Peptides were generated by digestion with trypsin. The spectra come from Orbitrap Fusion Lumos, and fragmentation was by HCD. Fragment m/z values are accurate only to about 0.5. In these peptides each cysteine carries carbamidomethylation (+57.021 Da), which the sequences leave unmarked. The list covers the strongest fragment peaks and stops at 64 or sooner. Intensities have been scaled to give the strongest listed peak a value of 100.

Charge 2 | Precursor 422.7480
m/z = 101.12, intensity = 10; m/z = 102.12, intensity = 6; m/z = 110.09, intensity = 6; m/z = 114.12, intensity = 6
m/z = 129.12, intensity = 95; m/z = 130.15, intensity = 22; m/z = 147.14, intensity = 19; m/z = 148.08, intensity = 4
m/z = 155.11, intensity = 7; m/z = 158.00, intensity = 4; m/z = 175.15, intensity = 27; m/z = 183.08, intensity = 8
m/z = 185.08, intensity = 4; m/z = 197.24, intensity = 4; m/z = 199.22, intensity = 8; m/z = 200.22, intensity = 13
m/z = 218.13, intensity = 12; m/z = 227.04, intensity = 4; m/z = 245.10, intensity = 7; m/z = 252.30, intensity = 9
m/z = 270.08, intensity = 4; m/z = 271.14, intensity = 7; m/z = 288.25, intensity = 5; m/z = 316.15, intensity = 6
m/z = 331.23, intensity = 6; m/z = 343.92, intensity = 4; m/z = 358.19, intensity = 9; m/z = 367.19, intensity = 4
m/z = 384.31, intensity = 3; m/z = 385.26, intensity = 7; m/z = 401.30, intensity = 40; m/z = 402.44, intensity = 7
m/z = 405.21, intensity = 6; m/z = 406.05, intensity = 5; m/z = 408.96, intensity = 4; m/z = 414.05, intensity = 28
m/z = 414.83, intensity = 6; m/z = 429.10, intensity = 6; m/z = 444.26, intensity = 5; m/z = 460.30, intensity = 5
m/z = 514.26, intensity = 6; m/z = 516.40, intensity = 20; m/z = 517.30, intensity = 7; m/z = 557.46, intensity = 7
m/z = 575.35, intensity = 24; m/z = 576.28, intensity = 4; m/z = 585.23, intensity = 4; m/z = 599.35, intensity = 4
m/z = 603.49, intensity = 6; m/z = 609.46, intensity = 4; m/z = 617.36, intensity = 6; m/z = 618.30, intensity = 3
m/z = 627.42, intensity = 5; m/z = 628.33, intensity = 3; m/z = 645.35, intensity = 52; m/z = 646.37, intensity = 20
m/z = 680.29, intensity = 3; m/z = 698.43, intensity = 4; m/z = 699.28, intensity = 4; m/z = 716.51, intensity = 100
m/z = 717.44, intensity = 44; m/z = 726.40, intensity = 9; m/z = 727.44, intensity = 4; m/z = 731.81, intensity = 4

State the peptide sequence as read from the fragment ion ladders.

Converting the precursor at m/z 422.7480 (2+) to neutral mass gives 843.481 Da.

From the C-terminus, the y series, with water plus one proton (19.018) as its origin:
y1 175.15: +156.13 = R
y2 288.25: +113.10 = L/I
y3 401.30: +113.05 = L/I
y4 516.40: +115.10 = D
y5 645.35: +128.95 = E
y6 716.51: +71.16 = A
The last y ion falls 127.98 short of MH+, which corresponds to K/Q

With a proton (1.007) as the starting point, the b ladder from the N-terminus reads:
b2 200.22: +199.21 = possibly A + K/Q
b4 444.26: +244.04 = possibly D + E, or F + P, or L/I + M, or M(+15.99) + P
b5 557.46: +113.20 = L/I
Gap from the last b ion to MH+ - H2O: 269.02 = possibly L/I + R

Spectrum assigned to KAEDLLR (calc. 843.481 Da). Note that the steps do not separate L from I or K from Q.

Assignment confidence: confident
Assignments: 101.12 a1 | 175.15 y1 | 183.08 b2-NH3 | 200.22 b2 | 288.25 y2 | 384.31 y3-NH3 | 401.30 y3 | 402.44 y3 isotope | 414.05 prec-H2O++ | 444.26 b4 | 516.40 y4 | 517.30 y4 isotope | 557.46 b5 | 627.42 y5-H2O | 645.35 y5 | 646.37 y5 isotope | 698.43 y6-H2O | 716.51 y6 | 717.44 y6 isotope